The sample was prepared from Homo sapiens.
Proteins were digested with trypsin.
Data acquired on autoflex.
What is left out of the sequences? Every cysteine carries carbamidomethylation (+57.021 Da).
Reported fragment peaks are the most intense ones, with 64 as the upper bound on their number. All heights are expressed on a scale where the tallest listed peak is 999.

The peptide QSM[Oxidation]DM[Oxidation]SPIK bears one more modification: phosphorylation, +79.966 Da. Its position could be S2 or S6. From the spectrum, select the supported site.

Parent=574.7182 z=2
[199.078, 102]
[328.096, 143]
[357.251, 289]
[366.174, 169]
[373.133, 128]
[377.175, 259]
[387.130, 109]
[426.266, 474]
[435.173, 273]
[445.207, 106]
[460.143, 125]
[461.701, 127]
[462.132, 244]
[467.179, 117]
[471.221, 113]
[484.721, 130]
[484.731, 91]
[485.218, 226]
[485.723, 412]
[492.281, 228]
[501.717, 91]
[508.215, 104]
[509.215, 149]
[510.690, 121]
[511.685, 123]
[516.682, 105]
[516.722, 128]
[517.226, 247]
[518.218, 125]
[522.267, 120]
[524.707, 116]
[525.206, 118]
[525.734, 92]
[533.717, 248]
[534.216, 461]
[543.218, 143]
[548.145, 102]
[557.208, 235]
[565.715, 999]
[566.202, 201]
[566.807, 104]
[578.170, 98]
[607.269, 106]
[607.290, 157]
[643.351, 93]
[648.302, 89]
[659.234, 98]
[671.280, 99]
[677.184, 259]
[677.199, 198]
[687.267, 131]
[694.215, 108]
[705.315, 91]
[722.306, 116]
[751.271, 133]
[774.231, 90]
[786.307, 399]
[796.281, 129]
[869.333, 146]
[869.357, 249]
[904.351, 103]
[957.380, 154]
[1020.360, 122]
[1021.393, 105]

y(7)²⁺ at 467.179, y(5) at 671.280 and y(6) at 786.307 can be explained by S6 but not by S2. S6 is the modified position, so the peptide reads QSM[Oxidation]DM[Oxidation]S[Phospho]PIK.

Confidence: firm
Matched peaks: 357.25 (y(3)) | 671.28 (y(5)) | 786.31 (y(6)) | 467.18 (y(7)²⁺) | 1020.36 (y(8)) | 510.69 (y(8)²⁺) | 426.27 (y(4)-H3PO4) | 722.31 (y(6)-CH4SO) | 435.17 (y(7)-CH4SO²⁺) | 461.70 (y(8)-H3PO4²⁺) | 460.14 (b(4)-H2O) | 694.22 (b(6)-H3PO4) | 904.35 (b(8)-H3PO4) | 525.73 (p-H3PO4²⁺) | 565.72 (p-H2O²⁺) | 566.20 (p-NH3²⁺)